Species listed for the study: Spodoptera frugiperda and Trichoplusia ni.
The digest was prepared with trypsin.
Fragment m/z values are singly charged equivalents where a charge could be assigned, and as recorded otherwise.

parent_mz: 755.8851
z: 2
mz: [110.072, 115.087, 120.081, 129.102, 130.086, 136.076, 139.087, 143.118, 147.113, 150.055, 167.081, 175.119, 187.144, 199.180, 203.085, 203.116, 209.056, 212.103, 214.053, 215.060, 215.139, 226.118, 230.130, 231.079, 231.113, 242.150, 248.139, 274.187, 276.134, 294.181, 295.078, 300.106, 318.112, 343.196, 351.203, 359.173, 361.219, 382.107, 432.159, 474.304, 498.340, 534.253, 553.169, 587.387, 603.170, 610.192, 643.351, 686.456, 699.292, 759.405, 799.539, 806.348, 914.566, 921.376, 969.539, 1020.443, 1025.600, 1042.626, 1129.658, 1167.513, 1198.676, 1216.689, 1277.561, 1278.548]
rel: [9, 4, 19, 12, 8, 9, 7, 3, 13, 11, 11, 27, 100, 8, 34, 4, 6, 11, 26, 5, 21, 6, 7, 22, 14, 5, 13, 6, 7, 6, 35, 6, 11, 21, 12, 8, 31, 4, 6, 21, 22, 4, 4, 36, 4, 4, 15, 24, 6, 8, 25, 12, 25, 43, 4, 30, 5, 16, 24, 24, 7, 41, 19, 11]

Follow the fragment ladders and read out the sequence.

The uncharged mass of the precursor at m/z 755.8851 (2+) is 1509.756 Da.

Reading from the C-terminal end, the y series starts at water plus a proton (19.018):
y1 175.119: +156.101 = R
y2 274.187: +99.068 = V
y3 361.219: +87.032 = S
y4 474.304: +113.085 = L/I
y5 587.387: +113.083 = L/I
y6 686.456: +99.069 = V
y7 799.539: +113.083 = L/I
y8 914.566: +115.027 = D
y9 1042.626: +128.060 = Q
y10 1129.658: +87.032 = S
y11 1216.689: +87.031 = S
Gap between the last y ion and the whole peptide (MH+): 294.07 = possibly M(+15.99) + M(+15.99)

b ladder (N-terminus first), start = proton (1.007):
b2 295.078: +294.071 = possibly M(+15.99) + M(+15.99)
b3 382.107: +87.029 = S

Sequence with mass gaps: <294.071>SSQDLVLLSVR. Any L could be I.

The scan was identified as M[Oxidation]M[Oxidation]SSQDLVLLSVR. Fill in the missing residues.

294.071: M[Oxidation]M[Oxidation], 294.071 by calculation
The peptide's calculated mass is 1509.753 Da.

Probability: 0.99
Peaks accounted for: y11 (1216.689) | y5 (587.387) | b2 (295.078) | y3 (361.219) | b9-NH3 (1020.443) | y1 (175.119) | y7 (799.539) | y8 (914.566) | y10 (1129.658) | y6 (686.456) | b2-CH4SO (231.079) | y4 (474.304) | y9 (1042.626) | b3-CH4SO (318.112) | y11-H2O (1198.676) | y2 (274.187) | y9-NH3 (1025.600) | b3 (382.107)